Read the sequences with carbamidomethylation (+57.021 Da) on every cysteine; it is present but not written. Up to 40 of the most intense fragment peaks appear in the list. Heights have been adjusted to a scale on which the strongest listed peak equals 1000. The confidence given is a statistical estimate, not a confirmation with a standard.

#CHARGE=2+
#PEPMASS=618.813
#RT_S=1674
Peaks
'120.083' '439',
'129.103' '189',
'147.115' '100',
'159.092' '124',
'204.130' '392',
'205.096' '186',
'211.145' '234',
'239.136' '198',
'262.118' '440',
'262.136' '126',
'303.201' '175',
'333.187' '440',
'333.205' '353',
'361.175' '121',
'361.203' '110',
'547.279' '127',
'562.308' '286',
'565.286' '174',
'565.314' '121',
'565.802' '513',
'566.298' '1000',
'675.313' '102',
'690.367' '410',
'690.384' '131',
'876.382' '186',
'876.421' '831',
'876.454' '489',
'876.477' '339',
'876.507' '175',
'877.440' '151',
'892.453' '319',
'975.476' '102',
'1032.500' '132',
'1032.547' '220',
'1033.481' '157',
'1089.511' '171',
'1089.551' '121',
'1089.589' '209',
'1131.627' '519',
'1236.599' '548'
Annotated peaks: 876.454 (y7), 262.118 (b3), 120.083 (immonium F), 690.367 (y6), 204.130 (y2), 562.308 (y5), 1032.547 (y9), 129.103 (y1-H2O), 205.096 (b2), 303.201 (y3), 1033.481 (b9), 159.092 (immonium W), 1089.551 (y10), 675.313 (b6), 147.115 (y1)
Peptide: FGGVWQCVVGK (firm, 99%)
Modifications: only the fixed ones
Calculated mass: 1235.6121 Da
Backbone bonds with an ion: 9 of 10
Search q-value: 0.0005

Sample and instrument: The origin of the sample is Opisthorchis viverrini. Sample conditions: material: extracellular vesicles pelleting at 15,000 g (microvesicles); extract: EV cargo (luminal) proteins. enzyme=trypsin. Measured on TripleTOF 6600.